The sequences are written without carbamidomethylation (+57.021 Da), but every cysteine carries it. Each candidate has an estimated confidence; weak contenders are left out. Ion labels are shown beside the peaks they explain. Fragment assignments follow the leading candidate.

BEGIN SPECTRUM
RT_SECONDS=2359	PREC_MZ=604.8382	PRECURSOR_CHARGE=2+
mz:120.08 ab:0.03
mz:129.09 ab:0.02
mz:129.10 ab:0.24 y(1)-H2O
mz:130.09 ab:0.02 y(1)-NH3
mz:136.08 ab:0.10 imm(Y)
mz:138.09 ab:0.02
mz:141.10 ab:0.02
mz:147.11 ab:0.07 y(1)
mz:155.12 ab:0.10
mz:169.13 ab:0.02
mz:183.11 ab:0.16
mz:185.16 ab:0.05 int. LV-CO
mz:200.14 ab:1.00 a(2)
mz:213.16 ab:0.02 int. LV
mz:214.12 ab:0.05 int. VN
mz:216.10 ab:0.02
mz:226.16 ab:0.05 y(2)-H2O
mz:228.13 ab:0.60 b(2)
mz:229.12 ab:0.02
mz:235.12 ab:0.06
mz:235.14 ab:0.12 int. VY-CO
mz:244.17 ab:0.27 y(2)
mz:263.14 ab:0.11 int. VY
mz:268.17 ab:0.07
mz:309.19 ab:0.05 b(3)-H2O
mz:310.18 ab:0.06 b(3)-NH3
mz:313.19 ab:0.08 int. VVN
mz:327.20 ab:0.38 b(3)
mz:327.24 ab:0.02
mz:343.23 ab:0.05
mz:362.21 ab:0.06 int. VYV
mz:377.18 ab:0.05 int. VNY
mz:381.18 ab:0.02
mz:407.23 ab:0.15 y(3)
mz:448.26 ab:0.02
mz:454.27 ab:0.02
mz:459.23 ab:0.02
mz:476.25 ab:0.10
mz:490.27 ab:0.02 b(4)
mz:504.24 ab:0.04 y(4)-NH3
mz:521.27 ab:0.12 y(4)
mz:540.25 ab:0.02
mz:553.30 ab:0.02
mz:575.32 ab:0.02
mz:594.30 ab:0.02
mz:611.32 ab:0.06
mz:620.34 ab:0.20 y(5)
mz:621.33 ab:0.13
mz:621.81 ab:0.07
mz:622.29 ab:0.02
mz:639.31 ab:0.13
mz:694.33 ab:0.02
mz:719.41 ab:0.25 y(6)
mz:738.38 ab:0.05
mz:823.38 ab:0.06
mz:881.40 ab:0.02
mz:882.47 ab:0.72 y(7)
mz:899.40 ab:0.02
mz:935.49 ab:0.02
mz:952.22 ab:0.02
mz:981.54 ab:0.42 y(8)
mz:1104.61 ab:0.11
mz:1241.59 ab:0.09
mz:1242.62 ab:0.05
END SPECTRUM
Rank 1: NLVYVVNYPK - 0.99
Mods: none
Formula: C58H89N13O15
Monoisotopic mass: 1207.6601 Da
Matched intensity: 75%
Backbone bonds with an ion: 8 of 9
Observed mass: 1207.662 Da

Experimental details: Sample species: Homo sapiens. Which fragmentation method? HCD.